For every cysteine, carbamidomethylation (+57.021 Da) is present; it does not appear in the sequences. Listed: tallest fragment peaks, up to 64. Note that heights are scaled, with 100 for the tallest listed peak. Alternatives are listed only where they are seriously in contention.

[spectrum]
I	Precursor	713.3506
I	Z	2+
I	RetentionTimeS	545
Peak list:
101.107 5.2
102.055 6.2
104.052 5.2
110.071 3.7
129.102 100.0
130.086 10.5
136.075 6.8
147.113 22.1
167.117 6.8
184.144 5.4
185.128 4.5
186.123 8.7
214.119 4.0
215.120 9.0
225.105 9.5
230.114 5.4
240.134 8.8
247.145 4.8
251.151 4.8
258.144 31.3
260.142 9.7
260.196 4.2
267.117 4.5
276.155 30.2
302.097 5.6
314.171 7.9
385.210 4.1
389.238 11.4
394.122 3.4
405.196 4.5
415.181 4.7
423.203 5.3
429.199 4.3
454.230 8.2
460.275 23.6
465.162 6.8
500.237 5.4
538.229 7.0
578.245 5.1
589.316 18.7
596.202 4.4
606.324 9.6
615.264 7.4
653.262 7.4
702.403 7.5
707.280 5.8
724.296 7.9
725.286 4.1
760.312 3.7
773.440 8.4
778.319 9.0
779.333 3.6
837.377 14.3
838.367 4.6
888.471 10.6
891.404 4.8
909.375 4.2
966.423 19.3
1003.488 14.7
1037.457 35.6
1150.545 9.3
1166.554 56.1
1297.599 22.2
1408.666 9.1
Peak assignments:
| m/z | ion |
|---|---|
| 147.11 | y1 |
| 276.16 | y2 |
| 389.24 | y3 |
| 460.28 | y4 |
| 589.32 | y5 |
| 702.40 | y6 |
| 773.44 | y7 |
| 888.47 | y8 |
| 1003.49 | y9 |
| 1166.55 | y10 |
| 1297.60 | y11 |
| 260.14 | b2 |
| 423.20 | b3 |
| 538.23 | b4 |
| 653.26 | b5 |
| 724.30 | b6 |
| 837.38 | b7 |
| 966.42 | b8 |
| 1037.46 | b9 |
| 1150.55 | b10 |
| 129.10 | y1-18 |
| 130.09 | y1-17 |
| 258.14 | y2-18 |
| 405.20 | b3-18 |
| 707.28 | b6-17 |
| 101.11 | a1 |
| 185.13 | int(AI) |
| 302.10 | int(DDA) |
| 314.17 | int(AIE) |
| 385.21 | int(AIEA) |
| 394.12 | int(YDD) |
| 415.18 | int(DDAI) |
| 429.20 | int(DAIE) |
| 465.16 | int(YDDA) |
| 102.06 | imm(E) |
| 104.05 | imm(M) |
| 136.08 | imm(Y) |
Call: KMYDDAIEAIEK - near certain, 99%
Modifications: none
Matched intensity: 77%
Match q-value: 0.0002
Order taken from the database: none

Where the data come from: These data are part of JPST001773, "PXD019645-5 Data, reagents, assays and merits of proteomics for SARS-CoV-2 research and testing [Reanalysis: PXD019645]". enzyme=trypsin. What were the spectra measured on? Orbitrap Fusion Lumos.